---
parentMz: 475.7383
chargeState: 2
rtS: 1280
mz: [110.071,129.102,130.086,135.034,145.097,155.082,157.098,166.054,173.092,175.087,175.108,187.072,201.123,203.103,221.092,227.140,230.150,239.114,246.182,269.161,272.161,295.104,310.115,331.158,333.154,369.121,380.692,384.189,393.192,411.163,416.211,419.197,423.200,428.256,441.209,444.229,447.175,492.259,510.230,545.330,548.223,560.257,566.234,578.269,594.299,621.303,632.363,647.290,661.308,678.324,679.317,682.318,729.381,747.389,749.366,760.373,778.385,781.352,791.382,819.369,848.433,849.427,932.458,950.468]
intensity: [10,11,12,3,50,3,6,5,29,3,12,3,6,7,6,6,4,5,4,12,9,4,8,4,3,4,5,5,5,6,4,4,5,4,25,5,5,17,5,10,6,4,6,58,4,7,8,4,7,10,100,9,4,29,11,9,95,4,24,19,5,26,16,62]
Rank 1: TAVTHGDHL
Posterior probability: 0.99
PTMs: none
Monoisotopic mass: 949.4617 Da
Bond coverage: 8 of 8
Protein's organism: Homo sapiens
Residues the ladder does not order: none
Fragment ions: {"110.071": "immonium H", "145.097": "a2+", "155.082": "b2-H2O+", "173.092": "b2+", "201.123": "int. VT", "239.114": "int. TH", "269.161": "y2+", "272.161": "b3+", "310.115": "int. HGD", "331.158": "y6-H2O++", "380.692": "y7-H2O++", "384.189": "y3+", "411.163": "int. THGD", "416.211": "y8-H2O++", "423.200": "y4-H2O+", "441.209": "y4+", "447.175": "int. HGDH", "492.259": "b5-H2O+", "560.257": "y5-H2O+", "578.269": "y5+", "661.308": "y6-H2O+", "679.317": "y6+", "682.318": "b7+", "760.373": "y7-H2O+", "778.385": "y7+", "791.382": "a8+", "819.369": "b8+", "849.427": "y8+", "950.468": "prec+"}

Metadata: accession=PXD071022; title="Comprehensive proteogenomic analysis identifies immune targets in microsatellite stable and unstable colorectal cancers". In terms of species, the sample is from Homo sapiens. Recorded for this sample: material: primary tumor tissue (rectum); clinical group: rectum adenocarcinoma; extract: HLA class I peptides (W6/32 immunoprecipitation). Keep in mind that nobody digested this sample with a protease before measuring it. Instrument for these spectra: Orbitrap Ascend.